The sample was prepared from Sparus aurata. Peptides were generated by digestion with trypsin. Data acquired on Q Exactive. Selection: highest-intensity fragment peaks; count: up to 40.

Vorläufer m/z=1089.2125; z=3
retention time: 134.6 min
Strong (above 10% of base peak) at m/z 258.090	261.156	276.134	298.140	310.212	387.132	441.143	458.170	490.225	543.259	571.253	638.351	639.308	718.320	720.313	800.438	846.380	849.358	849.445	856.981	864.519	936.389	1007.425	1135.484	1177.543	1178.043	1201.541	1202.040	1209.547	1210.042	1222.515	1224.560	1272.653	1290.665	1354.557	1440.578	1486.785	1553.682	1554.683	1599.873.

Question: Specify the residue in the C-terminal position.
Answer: Lysine, symbol K.

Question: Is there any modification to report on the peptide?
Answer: No, none.

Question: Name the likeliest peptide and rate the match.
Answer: {"ETAHLSPIPLSGSPVLLISMSQASETENDNK": "99%"}

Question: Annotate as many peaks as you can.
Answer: y2 (261.156), y4 (490.225), y6 (720.313), y7 (849.358), y8 (936.389), y9 (1007.425), y10 (1135.484), y11 (1222.515), y13 (1440.578), y14 (1553.682), b6 (639.308), b8 (849.445), b13 (1290.665), b15 (1486.785), b16 (1599.873), b16^2+ (800.438), b17^2+ (856.981), b13-18 (1272.653), int(PVL) (310.212), y14 M+1 (1554.683)

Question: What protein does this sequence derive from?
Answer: protein-arginine deiminase (PADI1, A0A671YIK1), residues 79 to 109.

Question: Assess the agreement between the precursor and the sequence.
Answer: Computed m/z 1089.2134, giving -0.8 ppm error.

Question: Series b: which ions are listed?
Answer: b6, b8, b13, b15, b16 and b17.

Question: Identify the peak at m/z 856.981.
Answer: Peak m/z 856.981 -> b17^2+: the first 17 residues (ETAHLSPIPLSGSPVLL), charge 2+.